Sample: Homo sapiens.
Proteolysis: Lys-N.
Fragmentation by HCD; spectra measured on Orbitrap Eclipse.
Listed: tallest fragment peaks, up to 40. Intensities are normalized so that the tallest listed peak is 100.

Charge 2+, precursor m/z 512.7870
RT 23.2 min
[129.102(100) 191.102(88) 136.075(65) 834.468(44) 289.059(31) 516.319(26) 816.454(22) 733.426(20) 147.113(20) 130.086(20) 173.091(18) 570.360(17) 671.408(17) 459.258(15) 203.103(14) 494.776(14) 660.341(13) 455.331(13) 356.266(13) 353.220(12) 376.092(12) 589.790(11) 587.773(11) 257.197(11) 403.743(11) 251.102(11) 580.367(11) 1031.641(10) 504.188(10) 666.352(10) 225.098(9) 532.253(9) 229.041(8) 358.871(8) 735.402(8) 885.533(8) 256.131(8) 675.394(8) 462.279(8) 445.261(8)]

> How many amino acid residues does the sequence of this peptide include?
Number of residues: 9.

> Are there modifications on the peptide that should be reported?
No modifications to list.

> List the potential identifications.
{"KKVVDYTTA": 0.99}

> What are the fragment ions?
[(136.075, "imm. Y"), (173.091, "y2-H2O"), (191.102, "y2"), (203.103, "internal TT"), (257.197, "b2"), (356.266, "b3"), (455.331, "b4"), (459.258, "b8-H2O++"), (570.360, "b5"), (733.426, "b6"), (816.454, "b7-H2O"), (834.468, "b7")]

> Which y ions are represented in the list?
y2.

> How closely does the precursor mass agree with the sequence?
Theoretical m/z 512.7873; mass error -0.6 ppm.